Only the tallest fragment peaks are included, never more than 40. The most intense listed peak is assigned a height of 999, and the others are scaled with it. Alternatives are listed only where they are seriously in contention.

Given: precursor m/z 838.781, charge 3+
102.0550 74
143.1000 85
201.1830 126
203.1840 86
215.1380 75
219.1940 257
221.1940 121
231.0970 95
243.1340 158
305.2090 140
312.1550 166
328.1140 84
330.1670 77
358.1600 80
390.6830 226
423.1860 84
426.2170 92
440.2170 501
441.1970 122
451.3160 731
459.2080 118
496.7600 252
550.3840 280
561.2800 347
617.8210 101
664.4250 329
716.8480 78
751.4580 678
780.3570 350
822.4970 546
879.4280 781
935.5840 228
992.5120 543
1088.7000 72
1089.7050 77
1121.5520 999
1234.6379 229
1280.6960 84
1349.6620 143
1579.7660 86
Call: [+304.2054]-SC[+57.0215]NNVLEIDTELASNVK[+304.2054]
Assignment confidence: 99%
Modifications: an iTRAQ 8-plex tag on the N-terminus, carbamidomethylation on C2 and an iTRAQ 8-plex tag on K17
Molecular formula: C92[13C]14H180N28[15N]2O37S
Calculated mass: 2513.3257 Da
From protein: peptidylprolyl isomerase (PTTT1_LOCUS36602, A0A8J9X4R7)
Residues: 216-232
Species: Phaeodactylum tricornutum
Precursor neutral mass: 2513.321 Da
Explained peaks: 102.0550 E immonium | 215.1380 int(LE-CO) | 231.0970 int(TE) | 243.1340 int(LE) | 305.2090 intact tag | 312.1550 int(IDT-H2O) | 330.1670 int(IDT) | 358.1600 int(EID) | 451.3160 y1 | 459.2080 int(EIDT) | 550.3840 y2 | 664.4250 y3 | 751.4580 y4 | 780.3570 b4 | 822.4970 y5 | 879.4280 b5 | 935.5840 y6 | 992.5120 b6 | 1121.5520 b7 | 1234.6379 b8 | 1280.6960 y9 | 1349.6620 b9 | 1579.7660 b11

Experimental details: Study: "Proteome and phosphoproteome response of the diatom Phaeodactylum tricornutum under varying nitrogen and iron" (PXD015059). Species sampled: Phaeodactylum tricornutum. Peptides were produced with trypsin as the protease. The spectra were recorded on LTQ Orbitrap Velos.